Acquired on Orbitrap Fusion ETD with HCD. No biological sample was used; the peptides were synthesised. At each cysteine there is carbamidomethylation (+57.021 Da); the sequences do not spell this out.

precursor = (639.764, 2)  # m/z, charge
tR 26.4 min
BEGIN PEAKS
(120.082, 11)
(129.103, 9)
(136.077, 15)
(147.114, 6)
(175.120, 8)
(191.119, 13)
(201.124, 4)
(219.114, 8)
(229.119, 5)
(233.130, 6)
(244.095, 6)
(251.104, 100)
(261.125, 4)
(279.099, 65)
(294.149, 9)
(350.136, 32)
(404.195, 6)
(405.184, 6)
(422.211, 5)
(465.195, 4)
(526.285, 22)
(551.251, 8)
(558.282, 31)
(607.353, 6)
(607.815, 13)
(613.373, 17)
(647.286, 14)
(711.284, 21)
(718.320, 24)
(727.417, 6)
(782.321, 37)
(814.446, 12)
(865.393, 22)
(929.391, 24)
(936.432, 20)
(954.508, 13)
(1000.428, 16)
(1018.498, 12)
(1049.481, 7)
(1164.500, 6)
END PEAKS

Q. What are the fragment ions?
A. 147.114 (y1); 294.149 (y2); 422.211 (y3); 551.251 (y4); 711.284 (y5); 782.321 (y6); 929.391 (y7); 465.195 (y7(2+)); 1000.428 (y8); 279.099 (b2); 350.136 (b3); 129.103 (y1-H2O); 404.195 (y3-H2O); 405.184 (y3-NH3); 647.286 (y5-CH4SO); 718.320 (y6-CH4SO); 865.393 (y7-CH4SO); 936.432 (y8-CH4SO); 251.104 (a2); 191.119 (internal-AF-CO); 219.114 (internal-AF); 120.082 (immonium F); 136.077 (immonium Y)

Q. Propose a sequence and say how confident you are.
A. DYAFACEQM[Oxidation]K
ID confidence: 99%
Other contenders: none found

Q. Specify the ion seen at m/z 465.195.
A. The peak at m/z 465.195 is assigned to y7(2+), which represents the last 7 residues (FACEQMK), charge 2+.

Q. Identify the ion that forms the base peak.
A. m/z: 251.104 | Ion: a2 | Description: the first 2 residues (DY), charge 1+, minus CO

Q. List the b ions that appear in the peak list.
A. b2 and b3.